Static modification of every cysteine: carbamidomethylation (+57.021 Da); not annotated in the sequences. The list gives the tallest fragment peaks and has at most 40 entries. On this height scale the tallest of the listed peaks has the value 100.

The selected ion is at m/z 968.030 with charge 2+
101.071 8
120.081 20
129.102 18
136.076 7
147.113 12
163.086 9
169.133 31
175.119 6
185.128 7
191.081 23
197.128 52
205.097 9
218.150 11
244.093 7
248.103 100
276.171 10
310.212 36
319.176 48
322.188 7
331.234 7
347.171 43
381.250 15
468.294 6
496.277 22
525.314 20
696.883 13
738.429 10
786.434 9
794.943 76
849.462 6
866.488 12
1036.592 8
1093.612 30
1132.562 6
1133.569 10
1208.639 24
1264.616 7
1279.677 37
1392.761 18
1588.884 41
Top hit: (+43.01)-FGVPVIADGGIQNVGHIAK
Estimated confidence: confident
Chemical formula: C87H139N25O25; Calculated mass: 1934.0374 Da; Cleavages seen: 15 of 18; Source protein: Inosine-5'-monophosphate dehydrogenase 2 (IMPDH2, P12268); Protein positions: 357-375
Labelled peaks: 147.113 -> y1+, 218.150 -> y2+, 331.234 -> y3+, 468.294 -> y4+, 525.314 -> y5+, 738.429 -> y7+, 866.488 -> y8+, 1036.592 -> y10+, 1093.612 -> y11+, 1208.639 -> y12+, 1279.677 -> y13+, 1392.761 -> y14+, 696.883 -> y14++, 1588.884 -> y16+, 794.943 -> y16++, 191.081 -> b1+, 248.103 -> b2+, 347.171 -> b3+, 129.102 -> y1-H2O+, 849.462 -> y8-NH3+, 786.434 -> y16-NH3++, 163.086 -> a1+, 319.176 -> a3+, 169.133 -> internal VP-CO, 185.128 -> internal IA, 197.128 -> internal VP, 244.093 -> internal ADG, 310.212 -> internal PVI, 322.188 -> internal HIA, 381.250 -> internal PVIA, 496.277 -> internal PVIAD, 101.071 -> immonium Q, 120.081 -> immonium F

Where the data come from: The biological material was derived from Homo sapiens. Sample conditions: material: cell line; strain: KURAMOCHI. The digestion used trypsin. Ion dissociation was performed by HCD.